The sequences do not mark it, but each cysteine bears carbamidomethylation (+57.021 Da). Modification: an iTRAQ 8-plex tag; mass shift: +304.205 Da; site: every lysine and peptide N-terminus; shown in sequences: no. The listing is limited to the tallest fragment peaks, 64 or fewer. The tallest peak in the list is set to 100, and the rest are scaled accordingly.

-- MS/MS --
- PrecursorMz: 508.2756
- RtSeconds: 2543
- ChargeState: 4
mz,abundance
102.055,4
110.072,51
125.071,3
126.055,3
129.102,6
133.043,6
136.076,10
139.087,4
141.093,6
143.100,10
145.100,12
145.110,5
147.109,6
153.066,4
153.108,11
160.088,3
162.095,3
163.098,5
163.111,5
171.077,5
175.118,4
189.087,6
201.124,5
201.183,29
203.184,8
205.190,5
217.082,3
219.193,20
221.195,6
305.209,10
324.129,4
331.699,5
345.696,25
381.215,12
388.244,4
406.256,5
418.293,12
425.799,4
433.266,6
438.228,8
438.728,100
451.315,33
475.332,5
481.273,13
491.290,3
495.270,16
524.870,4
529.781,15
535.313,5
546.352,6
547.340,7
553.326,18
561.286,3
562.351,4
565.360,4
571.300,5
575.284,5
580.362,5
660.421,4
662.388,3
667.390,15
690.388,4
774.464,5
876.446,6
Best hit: TFHADICTLSEK
Confidence: 99%
PTMs: only the fixed ones; Chemical formula: C75[13C]14H144N22[15N]2O27S; Theoretical neutral mass: 2029.0764 Da; Cleavages seen: 10 of 11; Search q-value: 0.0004; Source protein: Albumin (ALB, P02768); Protein's organism: Homo sapiens; Precursor neutral mass: 2029.073 Da; Specificity: one end was not made by the enzyme; Stretches of unproven order: T8-L9
Fragment annotation:
  438.728 b5++
  110.072 H immonium
  451.315 y1
  345.696 b3++
  553.326 b2
  495.270 b6++
  667.390 y3
  381.215 b4++
  189.087 int(SE-CO)
  133.043 C(cam) immonium
  876.446 b5
  406.256 b1
  575.284 b7++
  580.362 y2
  201.124 int(LS)
  535.313 b2-H2O
  690.388 b3
  102.055 E immonium
  324.129 int(HAD)
  562.351 y2-H2O
  217.082 int(SE)
  662.388 a3

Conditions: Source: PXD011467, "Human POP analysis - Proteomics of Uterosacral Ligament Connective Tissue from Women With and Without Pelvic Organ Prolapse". Sample source (organism): Homo sapiens. Experimental condition: material: uterosacral ligament connective tissue. Proteins were cut into peptides with trypsin. Instrument for these spectra: Q Exactive.